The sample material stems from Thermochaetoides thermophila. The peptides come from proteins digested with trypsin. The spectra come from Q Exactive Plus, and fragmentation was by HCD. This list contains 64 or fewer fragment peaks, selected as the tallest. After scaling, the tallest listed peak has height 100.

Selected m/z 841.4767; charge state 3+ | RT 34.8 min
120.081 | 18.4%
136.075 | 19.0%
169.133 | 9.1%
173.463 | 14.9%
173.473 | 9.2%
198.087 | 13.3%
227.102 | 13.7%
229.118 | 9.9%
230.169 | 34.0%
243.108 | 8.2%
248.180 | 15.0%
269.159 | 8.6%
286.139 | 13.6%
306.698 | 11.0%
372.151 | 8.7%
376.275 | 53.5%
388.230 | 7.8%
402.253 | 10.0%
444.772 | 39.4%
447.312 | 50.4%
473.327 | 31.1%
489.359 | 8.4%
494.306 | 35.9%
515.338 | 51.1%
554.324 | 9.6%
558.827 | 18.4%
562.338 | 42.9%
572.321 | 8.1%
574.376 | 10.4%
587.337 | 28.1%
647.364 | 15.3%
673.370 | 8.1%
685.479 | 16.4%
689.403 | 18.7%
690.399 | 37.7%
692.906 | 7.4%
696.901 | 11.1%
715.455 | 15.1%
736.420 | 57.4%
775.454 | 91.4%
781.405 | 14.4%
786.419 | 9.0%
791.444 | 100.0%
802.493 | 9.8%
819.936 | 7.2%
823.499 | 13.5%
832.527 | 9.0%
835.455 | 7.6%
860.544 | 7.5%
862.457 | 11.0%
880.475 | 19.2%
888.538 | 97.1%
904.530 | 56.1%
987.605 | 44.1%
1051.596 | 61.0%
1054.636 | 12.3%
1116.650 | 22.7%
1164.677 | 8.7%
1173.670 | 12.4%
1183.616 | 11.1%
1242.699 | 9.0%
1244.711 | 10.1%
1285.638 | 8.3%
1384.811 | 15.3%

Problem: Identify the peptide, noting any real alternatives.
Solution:
1. (+229.16)-ATIPYIVEGANLFITQDAK(+229.16): 0.99

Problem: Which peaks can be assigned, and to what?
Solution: 120.081: F immonium | 136.075: Y immonium | 229.118: VE internal | 230.169: cleaved tag | 243.108: GAN internal | 286.139: VEG internal | 372.151: EGAN internal | 376.275: y1 | 402.253: b2 | 447.312: y2 | 515.338: b3 | 562.338: y3 | 673.370: y4-NH3 | 690.399: y4 | 775.454: b5 | 791.444: y5 | 860.544: a6 | 888.538: b6 | 904.530: y6 | 987.605: b7 | 1051.596: y7 | 1116.650: b8 | 1164.677: y8 | 1173.670: b9 | 1244.711: b10

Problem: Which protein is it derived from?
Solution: NAD-specific glutamate dehydrogenase (CTHT_0027020, G0S6V6, Chaetomium thermophilum), residues 897 to 915.

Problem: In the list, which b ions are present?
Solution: b2, b3, b5, b6, b7, b8, b9 and b10.

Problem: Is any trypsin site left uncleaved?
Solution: Missed cleavages: none.